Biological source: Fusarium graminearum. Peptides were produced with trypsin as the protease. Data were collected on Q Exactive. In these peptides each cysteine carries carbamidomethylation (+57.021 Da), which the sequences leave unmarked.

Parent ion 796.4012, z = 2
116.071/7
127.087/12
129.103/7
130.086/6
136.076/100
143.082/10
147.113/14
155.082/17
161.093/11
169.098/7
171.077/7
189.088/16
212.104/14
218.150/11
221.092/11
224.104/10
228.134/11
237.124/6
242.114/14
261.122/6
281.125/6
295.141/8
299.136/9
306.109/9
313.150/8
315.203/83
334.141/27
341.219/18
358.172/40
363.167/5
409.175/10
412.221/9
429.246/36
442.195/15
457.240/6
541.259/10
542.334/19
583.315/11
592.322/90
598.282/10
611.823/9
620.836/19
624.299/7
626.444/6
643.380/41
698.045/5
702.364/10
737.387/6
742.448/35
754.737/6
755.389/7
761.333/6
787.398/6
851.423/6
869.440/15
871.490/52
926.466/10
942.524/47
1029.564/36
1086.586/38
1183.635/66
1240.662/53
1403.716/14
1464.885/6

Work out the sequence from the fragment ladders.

Precursor record: m/z 796.4012 | charge 2+ | neutral mass 1590.788 Da.

y-ion ladder, read starting at the C-terminus, from H2O plus a proton (19.018):
y1 147.113: +128.095 = K
y2 218.150: +71.037 = A
y3 315.203: +97.053 = P
y4 429.246: +114.043 = N
y5 542.334: +113.088 = L/I
y6 643.380: +101.046 = T
y7 742.448: +99.068 = V
y8 871.490: +129.042 = E
y9 942.524: +71.034 = A
y10 1029.564: +87.040 = S
y11 1086.586: +57.022 = G
y12 1183.635: +97.049 = P
y13 1240.662: +57.027 = G
y14 1403.716: +163.054 = Y
The last y ion falls 188.08 short of MH+, which corresponds to a gap, perhaps G + M, or S + T

We read the b series from the N-terminus, starting from a proton (1.007):
b2 189.088: +188.081 = a gap, perhaps G + M, or S + T
b4 409.175: +220.087 = a gap, perhaps G + Y

That gives {188.081}YGPGSAEVTLNPAK; these steps do not settle the rest. Mass does not tell L from I, so L stands for either.

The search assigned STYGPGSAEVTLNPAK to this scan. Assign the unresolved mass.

The gap of 188.081 is ST, calculated 188.080.
Total: 1590.789 Da calculated, 1590.788 Da from the precursor.

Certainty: 99%
Peaks accounted for:
127.09	int. GP-CO
129.10	y1-H2O
130.09	y1-NH3
136.08	imm Y
147.11	y1
155.08	int. GP
161.09	a2
169.10	int. PA
171.08	b2-H2O
189.09	b2
212.10	int. NP
218.15	y2
221.09	int. YG
224.10	int. PGS-H2O
228.13	int. LN
242.11	int. PGS
299.14	int. GPGS
313.15	int. PGSA
315.20	y3
334.14	b3-H2O
409.18	b4
412.22	y4-NH3
429.25	y4
442.20	int. PGSAE
541.26	int. PGSAEV
542.33	y5
583.32	y12-H2O++
592.32	y12++
611.82	y13-H2O++
620.84	y13++
643.38	y6
702.36	y14++
742.45	y7
787.40	precursor-H2O++
871.49	y8
942.52	y9
1029.56	y10
1086.59	y11
1183.64	y12
1240.66	y13
1403.72	y14